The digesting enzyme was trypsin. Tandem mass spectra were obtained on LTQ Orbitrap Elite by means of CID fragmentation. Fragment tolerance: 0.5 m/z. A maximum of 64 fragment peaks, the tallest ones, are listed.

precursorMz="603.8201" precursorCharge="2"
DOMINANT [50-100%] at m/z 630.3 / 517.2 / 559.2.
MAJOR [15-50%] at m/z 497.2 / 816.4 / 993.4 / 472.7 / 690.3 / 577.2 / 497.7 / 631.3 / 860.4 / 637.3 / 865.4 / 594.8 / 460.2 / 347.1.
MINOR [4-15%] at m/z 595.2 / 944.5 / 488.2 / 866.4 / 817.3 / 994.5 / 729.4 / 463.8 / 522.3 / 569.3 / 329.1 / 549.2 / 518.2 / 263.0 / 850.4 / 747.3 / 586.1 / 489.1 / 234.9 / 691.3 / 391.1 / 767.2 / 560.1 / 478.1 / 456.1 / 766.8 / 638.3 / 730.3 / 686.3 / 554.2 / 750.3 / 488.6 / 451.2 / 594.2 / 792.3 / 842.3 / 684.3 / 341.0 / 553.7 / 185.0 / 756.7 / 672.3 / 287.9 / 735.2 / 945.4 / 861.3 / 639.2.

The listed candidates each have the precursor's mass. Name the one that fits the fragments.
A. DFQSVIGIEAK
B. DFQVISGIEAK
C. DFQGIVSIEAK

Select A (DFQSVIGIEAK). Matching the b and y ions to the spectrum gives 15 for A, 11 for B and 9 for C.

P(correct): 99%
Assigned peaks:
b2 263.0
y3-18 329.1
y3 347.1
b3 391.1
y4 460.2
y9^2 472.7
b4 478.1
y5 517.2
y5 iso1 518.2
a5 549.2
b5-18 559.2
b5 577.2
precursor-18^2 594.8
y6 630.3
y6 iso1 631.3
b6-18 672.3
b6 690.3
b6 iso1 691.3
y7 729.4
b7 747.3
y8 816.4
y8 iso1 817.3
b8-18 842.3
b8 860.4
b8 iso1 861.3
y9 944.5
y9 iso1 945.4